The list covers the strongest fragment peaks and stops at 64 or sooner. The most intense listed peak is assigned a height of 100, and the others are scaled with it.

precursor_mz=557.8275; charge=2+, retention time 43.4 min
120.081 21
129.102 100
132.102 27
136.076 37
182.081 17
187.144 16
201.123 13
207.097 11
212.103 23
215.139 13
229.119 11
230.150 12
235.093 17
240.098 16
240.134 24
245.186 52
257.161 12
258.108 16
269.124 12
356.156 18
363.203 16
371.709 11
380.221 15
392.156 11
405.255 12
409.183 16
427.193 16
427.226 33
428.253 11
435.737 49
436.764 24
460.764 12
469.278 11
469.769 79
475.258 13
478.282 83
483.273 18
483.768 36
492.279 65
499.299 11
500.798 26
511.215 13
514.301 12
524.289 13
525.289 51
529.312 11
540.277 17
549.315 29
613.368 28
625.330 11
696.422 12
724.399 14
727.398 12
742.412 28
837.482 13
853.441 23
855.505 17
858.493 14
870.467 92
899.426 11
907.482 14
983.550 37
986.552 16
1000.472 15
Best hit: KQKEVEQLI
Reliability: confident
Other contenders: none
PTMs: none
Matched intensity: 44%
Backbone bonds with an ion: 7 of 8
Stretches of unproven order: K3-E4
Peak assignments:
120.081 21 ?
129.102 100 ?
132.102 27 y1+
136.076 37 ?
182.081 17 ?
187.144 16 ?
201.123 13 int EV-CO
207.097 11 ?
212.103 23 ?
215.139 13 ?
229.119 11 int EV
230.150 12 ?
235.093 17 ?
240.098 16 int EQ-H2O
240.134 24 b2-NH3+
245.186 52 y2+
257.161 12 b2+
258.108 16 int EQ
269.124 12 ?
356.156 18 ?
363.203 16 ?
371.709 11 b6++
380.221 15 ?
392.156 11 ?
405.255 12 ?
409.183 16 ?
427.193 16 ?
427.226 33 b7-NH3++
428.253 11 ?
435.737 49 b7++
436.764 24 ?
460.764 12 ?
469.278 11 ?
469.769 79 ?
475.258 13 ?
478.282 83 ?
483.273 18 b8-H2O++
483.768 36 b8-NH3++
492.279 65 b8++
499.299 11 ?
500.798 26 ?
511.215 13 ?
514.301 12 b4+
524.289 13 ?
525.289 51 ?
529.312 11 ?
540.277 17 ?
549.315 29 precursor-NH3++
613.368 28 b5+
625.330 11 ?
696.422 12 ?
724.399 14 b6-H2O+
727.398 12 ?
742.412 28 b6+
837.482 13 ?
853.441 23 b7-NH3+
855.505 17 ?
858.493 14 y7+
870.467 92 b7+
899.426 11 ?
907.482 14 ?
983.550 37 b8+
986.552 16 y8+
1000.472 15 ?

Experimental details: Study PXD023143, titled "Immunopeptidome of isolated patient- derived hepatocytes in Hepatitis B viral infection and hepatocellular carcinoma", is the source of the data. organism=Homo sapiens. There was no protease digestion in this experiment. Instrument: Orbitrap Fusion Lumos (fragmentation by HCD).